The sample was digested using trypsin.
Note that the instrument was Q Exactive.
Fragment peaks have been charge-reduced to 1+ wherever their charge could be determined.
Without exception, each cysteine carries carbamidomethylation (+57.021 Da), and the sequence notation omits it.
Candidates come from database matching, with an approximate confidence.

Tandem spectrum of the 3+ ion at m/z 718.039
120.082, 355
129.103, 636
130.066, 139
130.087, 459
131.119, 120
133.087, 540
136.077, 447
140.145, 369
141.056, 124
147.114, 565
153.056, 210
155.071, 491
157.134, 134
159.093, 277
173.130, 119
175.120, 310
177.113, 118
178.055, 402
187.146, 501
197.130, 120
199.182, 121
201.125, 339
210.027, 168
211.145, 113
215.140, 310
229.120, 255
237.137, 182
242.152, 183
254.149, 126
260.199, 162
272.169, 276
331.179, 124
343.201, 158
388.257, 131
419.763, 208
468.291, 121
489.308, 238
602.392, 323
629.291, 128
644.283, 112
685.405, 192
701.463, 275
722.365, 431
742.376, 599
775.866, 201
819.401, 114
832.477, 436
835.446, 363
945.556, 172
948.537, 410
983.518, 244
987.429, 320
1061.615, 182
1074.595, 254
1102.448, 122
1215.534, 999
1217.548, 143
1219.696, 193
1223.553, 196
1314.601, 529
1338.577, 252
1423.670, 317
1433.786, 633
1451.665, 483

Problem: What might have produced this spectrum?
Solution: LDLDDGRWEDVHVITGALK (confidence 99%)

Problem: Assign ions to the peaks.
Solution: 129.10 is y1-H2O, 130.09 is y1-NH3, 147.11 is y1, 159.09 is immonium W, 201.13 is a2, 229.12 is b2, 242.15 is internal GAL, 260.20 is y2, 343.20 is internal ITGA, 388.26 is y4, 419.76 is y8++, 489.31 is y5, 602.39 is y6, 701.46 is y7, 775.87 is b13++, 1215.53 is b10, 1314.60 is b11, 1423.67 is a12, 1451.67 is b12

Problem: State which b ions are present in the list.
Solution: b2, b10, b11, b12 and b13.

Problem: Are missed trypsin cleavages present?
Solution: Missed cleavage count: 1; located after R7.

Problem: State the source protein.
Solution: Rho GTPase-activating protein 27 (ARHGAP27, Q6ZUM4), residues 754 to 772.

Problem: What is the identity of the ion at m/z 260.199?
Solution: Ion: y2. m/z: 260.199. Corresponds to the last 2 residues (LK), charge 1+.